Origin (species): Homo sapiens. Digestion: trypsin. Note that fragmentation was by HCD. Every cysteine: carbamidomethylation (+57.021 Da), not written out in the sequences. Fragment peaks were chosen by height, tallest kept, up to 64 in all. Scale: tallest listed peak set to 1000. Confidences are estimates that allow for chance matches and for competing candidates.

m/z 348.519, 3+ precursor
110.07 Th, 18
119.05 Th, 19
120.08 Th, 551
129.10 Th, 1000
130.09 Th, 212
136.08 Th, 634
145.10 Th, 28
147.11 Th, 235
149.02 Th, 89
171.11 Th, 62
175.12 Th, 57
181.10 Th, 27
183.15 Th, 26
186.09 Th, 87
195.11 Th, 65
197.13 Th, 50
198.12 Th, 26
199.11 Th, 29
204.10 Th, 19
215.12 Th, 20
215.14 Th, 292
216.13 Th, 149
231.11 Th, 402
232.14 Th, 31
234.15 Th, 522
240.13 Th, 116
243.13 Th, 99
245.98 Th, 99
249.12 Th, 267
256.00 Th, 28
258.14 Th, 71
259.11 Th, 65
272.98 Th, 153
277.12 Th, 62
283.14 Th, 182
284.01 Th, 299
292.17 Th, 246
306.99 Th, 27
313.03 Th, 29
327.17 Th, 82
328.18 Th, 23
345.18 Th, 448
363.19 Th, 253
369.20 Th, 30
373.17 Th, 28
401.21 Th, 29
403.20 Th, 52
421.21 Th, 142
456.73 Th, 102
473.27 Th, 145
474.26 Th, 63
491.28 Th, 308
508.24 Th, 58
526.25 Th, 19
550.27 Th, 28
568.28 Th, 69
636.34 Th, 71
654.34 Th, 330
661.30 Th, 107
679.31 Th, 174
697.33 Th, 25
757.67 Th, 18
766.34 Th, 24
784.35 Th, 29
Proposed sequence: IEFYKESK, probability 0.99
PTMs: none | Chemical formula: C49H74N10O15 | Calculated monoisotopic mass: 1042.5335 Da | Explained intensity: 72% | Taxon: Homo sapiens | Measured neutral mass: 1042.535 Da | Order not fixed by the main ion series: I1-E2
Peaks accounted for:
110.07 Th, 18 [n/a]
119.05 Th, 19 [n/a]
120.08 Th, 551 [imm F]
129.10 Th, 1000 [y1-H2O]
130.09 Th, 212 [y1-NH3]
136.08 Th, 634 [imm Y]
145.10 Th, 28 [n/a]
147.11 Th, 235 [y1]
149.02 Th, 89 [n/a]
171.11 Th, 62 [n/a]
175.12 Th, 57 [n/a]
181.10 Th, 27 [n/a]
183.15 Th, 26 [n/a]
186.09 Th, 87 [n/a]
195.11 Th, 65 [n/a]
197.13 Th, 50 [n/a]
198.12 Th, 26 [n/a]
199.11 Th, 29 [n/a]
204.10 Th, 19 [n/a]
215.12 Th, 20 [n/a]
215.14 Th, 292 [a2]
216.13 Th, 149 [y2-H2O]
231.11 Th, 402 [n/a]
232.14 Th, 31 [n/a]
234.15 Th, 522 [y2]
240.13 Th, 116 [KE-H2O internal]
243.13 Th, 99 [b2]
245.98 Th, 99 [n/a]
249.12 Th, 267 [EF-CO internal]
256.00 Th, 28 [n/a]
258.14 Th, 71 [KE internal]
259.11 Th, 65 [EF-H2O internal]
272.98 Th, 153 [n/a]
277.12 Th, 62 [EF internal]
283.14 Th, 182 [n/a]
284.01 Th, 299 [n/a]
292.17 Th, 246 [YK internal]
306.99 Th, 27 [n/a]
313.03 Th, 29 [n/a]
327.17 Th, 82 [n/a]
328.18 Th, 23 [n/a]
345.18 Th, 448 [y3-H2O]
363.19 Th, 253 [y3]
369.20 Th, 30 [n/a]
373.17 Th, 28 [n/a]
401.21 Th, 29 [y6++]
403.20 Th, 52 [YKE-H2O internal]
421.21 Th, 142 [YKE internal]
456.73 Th, 102 [y7-H2O++]
473.27 Th, 145 [y4-H2O]
474.26 Th, 63 [n/a]
491.28 Th, 308 [y4]
508.24 Th, 58 [YKES internal]
526.25 Th, 19 [n/a]
550.27 Th, 28 [n/a]
568.28 Th, 69 [EFYK internal]
636.34 Th, 71 [y5-H2O]
654.34 Th, 330 [y5]
661.30 Th, 107 [n/a]
679.31 Th, 174 [n/a]
697.33 Th, 25 [n/a]
757.67 Th, 18 [n/a]
766.34 Th, 24 [n/a]
784.35 Th, 29 [n/a]